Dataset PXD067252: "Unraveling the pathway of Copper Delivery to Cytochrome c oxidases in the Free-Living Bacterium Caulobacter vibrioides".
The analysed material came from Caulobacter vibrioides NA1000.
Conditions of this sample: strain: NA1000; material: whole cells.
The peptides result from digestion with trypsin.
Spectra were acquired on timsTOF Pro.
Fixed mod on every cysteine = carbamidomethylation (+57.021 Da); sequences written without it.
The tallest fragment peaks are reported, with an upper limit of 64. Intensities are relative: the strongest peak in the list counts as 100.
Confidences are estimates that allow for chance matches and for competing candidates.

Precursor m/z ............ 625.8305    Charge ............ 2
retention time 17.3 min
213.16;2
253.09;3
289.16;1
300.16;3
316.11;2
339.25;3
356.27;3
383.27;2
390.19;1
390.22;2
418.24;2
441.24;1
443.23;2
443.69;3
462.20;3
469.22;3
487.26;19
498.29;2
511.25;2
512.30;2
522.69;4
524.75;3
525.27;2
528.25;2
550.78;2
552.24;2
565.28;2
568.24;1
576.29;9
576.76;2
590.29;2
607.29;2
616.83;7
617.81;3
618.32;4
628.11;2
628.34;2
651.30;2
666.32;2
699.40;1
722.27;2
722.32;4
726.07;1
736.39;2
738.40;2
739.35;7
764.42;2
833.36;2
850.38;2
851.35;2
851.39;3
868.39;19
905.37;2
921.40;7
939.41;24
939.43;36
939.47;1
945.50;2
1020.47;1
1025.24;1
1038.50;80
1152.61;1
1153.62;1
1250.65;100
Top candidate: VLVAEDHPTNR - almost certain
Formula: C53H87N17O18; Bond coverage: 7 of 10; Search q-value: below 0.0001; Taxon: Caulobacter vibrioides; Stretches of unproven order: D6-H7, P8-T9, N10-R11
Peak assignments: 213.16 b2, 289.16 y2, 300.16 VAE internal, 316.11 AED internal, 383.27 b4, 487.26 y4, 512.30 b5, 576.29 y10^2+, 607.29 y5-NH3, 616.83 prec-H2O^2+, 722.32 y6-NH3, 739.35 y6, 850.38 y7-H2O, 868.39 y7, 921.40 y8-H2O, 939.43 y8, 1038.50 y9, 1250.65 prec